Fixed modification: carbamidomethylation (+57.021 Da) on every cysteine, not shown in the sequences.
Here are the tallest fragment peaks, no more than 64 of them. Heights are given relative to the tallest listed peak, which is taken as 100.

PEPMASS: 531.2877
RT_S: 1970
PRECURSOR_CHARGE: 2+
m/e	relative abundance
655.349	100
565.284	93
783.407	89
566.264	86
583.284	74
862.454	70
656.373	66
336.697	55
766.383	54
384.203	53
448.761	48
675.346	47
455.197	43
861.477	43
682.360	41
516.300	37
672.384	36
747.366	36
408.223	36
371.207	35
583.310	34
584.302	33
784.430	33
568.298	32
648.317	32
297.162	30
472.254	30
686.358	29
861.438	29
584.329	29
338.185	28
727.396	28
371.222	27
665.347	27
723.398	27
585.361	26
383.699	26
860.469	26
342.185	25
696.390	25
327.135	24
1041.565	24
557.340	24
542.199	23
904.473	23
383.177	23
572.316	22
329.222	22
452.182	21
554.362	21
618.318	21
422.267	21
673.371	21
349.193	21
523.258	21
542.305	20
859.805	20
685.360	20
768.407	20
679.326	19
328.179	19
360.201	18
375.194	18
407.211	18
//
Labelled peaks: 328.179 = b_6(2+), 329.222 = b_3, 383.699 = b_7-17(2+), 472.254 = y_8-17(2+), 655.349 = b_6, 766.383 = b_7-17, 783.407 = b_7
Proposed peptide: TVKDPNQLF
P(correct): 98%
Alternative assignments: nothing close
PTMs: none; Bonds covered: 3 of 8; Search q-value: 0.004; Precursor neutral mass: 1060.561 Da; Termini: one end was not made by the enzyme

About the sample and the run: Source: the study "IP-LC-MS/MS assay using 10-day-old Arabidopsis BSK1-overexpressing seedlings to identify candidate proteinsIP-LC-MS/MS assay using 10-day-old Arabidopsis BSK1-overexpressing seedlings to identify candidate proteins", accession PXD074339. Species: Arabidopsis thaliana. The protein sample was treated with trypsin for digestion. Instrument used: timsTOF Pro. Fragmentation used: CID.